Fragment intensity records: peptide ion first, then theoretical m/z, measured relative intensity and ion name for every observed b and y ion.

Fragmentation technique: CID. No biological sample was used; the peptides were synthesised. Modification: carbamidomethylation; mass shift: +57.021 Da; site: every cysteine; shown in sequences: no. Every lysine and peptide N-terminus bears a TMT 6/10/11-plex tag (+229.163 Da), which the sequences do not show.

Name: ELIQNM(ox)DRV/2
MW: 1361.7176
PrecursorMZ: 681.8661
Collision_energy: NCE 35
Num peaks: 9
274.187 2 y2
359.213 1 b1
472.297 1 b2
585.381 2 b3
623.327 1 b8²⁺
650.293 100 y5
713.440 1 b4
827.482 1 b5
1089.545 2 b7

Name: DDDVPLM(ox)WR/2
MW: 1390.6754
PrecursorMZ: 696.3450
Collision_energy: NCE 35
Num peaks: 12
345.197 10 b1
361.198 3 y2
460.224 27 b2
575.251 100 b3
674.319 29 b4
718.370 11 y5
817.439 67 y6
884.456 5 b6
932.466 17 y7
1031.492 7 b7
1047.493 7 y8
1217.571 4 b8

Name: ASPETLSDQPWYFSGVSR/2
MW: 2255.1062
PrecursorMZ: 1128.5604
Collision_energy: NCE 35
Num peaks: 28
388.239 12 b2
418.241 2 y4
505.273 4 y5
614.335 10 b4
652.341 9 y6
671.315 3 y11²⁺
715.382 10 b5
815.405 7 y7
828.466 13 b6
915.498 6 b7
1001.484 4 y8
1030.525 100 b8
1098.537 35 y9
1158.584 24 b9
1226.595 85 y10
1255.637 1 b10
1341.622 7 y11
1428.654 19 y12
1441.716 3 b11
1541.738 7 y13
1604.779 5 b12
1642.786 10 y14
1751.848 3 b13
1771.829 1 y15
1838.880 1 b14
1868.881 16 y16
1955.913 8 y17
1994.970 1 b16

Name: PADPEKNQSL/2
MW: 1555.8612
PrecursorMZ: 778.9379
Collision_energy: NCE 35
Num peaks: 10
398.260 5 b2
513.287 100 b3
548.824 3 b6²⁺
605.845 4 b7²⁺
669.875 10 b8²⁺
713.391 11 b9²⁺
739.382 4 b5
818.493 7 y5
1044.589 95 y7
1159.616 3 y8

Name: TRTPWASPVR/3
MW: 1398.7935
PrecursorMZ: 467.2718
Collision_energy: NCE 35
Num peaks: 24
175.119 23 y1
186.124 2 y3²⁺
229.640 1 y4²⁺
244.163 12 b2²⁺
274.187 1 y2
294.687 8 b3²⁺
331.218 3 b1
343.213 1 b4²⁺
371.240 10 y3
406.724 6 y7²⁺
436.253 8 b5²⁺
457.248 11 y8²⁺
471.772 6 b6²⁺
487.319 2 b2
515.288 47 b7²⁺
529.309 33 y5
535.299 2 y9²⁺
563.814 21 b8²⁺
613.348 100 b9²⁺
715.389 7 y6
812.441 15 y7
913.489 2 y8
942.536 1 b6
1029.568 2 b7

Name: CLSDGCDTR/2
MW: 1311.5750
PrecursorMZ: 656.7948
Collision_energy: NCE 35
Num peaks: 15
276.167 60 y2
304.626 2 y5²⁺
390.201 6 b1
391.194 1 y3
462.198 2 y8²⁺
503.285 4 b2
590.317 7 b3
608.246 47 y5
705.344 44 b4
723.273 3 y6
810.305 5 y7
922.396 3 b6
923.389 7 y8
1037.423 100 b7
1138.471 3 b8

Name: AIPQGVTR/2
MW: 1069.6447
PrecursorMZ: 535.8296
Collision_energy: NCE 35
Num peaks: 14
175.119 12 y1
276.167 2 y2
301.207 49 b1
375.235 1 y3
385.730 1 y7²⁺
414.291 84 b2
432.257 4 y4
560.315 2 y5
639.403 17 b4
657.368 100 y6
696.424 22 b5
770.452 26 y7
795.493 30 b6
896.540 20 b7